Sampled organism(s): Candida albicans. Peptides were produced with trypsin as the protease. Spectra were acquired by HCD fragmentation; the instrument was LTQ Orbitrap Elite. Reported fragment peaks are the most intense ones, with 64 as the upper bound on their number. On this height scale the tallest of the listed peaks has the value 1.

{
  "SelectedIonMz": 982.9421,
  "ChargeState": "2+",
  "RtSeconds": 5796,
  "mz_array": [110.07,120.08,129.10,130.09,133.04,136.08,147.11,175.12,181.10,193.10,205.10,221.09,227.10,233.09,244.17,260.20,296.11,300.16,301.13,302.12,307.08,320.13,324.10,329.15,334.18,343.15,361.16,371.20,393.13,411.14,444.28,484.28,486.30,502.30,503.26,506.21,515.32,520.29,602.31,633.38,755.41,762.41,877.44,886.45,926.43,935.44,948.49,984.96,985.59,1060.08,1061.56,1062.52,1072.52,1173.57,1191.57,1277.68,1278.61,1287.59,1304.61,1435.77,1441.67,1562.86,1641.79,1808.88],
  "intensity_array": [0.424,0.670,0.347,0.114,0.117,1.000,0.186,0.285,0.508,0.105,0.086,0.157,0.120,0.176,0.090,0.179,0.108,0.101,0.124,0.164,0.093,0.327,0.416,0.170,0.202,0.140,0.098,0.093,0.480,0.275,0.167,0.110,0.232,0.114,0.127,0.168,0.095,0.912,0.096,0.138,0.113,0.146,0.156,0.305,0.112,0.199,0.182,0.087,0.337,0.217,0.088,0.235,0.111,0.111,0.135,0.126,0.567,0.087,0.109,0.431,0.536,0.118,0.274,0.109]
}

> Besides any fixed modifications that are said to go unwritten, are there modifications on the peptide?
Yes - carbamidomethylation on C2.

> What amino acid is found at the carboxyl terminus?
The residue is arginine (R).

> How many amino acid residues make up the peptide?
The peptide has 16 residues.

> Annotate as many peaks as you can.
immonium F = 120.08 | immonium C(cam) = 133.04 | immonium Y = 136.08 | y1 = 175.12 | a2 = 296.11 | b2 = 324.10 | internal-C[+57.0215]SI-18 = 343.15 | internal-C[+57.0215]SI = 361.16 | b3-18 = 393.13 | b3 = 411.14 | y4-17 = 503.26 | b4-18 = 506.21 | y4 = 520.29 | y5 = 633.38 | y6 = 762.41 | y8 = 948.49 | y9 = 1062.52 | y10-18 = 1173.57 | y10 = 1191.57 | y11 = 1278.61 | y12 = 1441.67 | y14 = 1641.79

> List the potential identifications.
YC[+57.0215]SIYSENGEEIPTFR
ID confidence: 0.99

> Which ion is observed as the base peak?
Peak at m/z 136.08, assigned immonium Y: the immonium ion of tyrosine.

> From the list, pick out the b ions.
b2 and b3.

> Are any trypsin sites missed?
No missed cleavages.

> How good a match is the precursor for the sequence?
The error is +3.8 ppm relative to the theoretical m/z of 982.9384.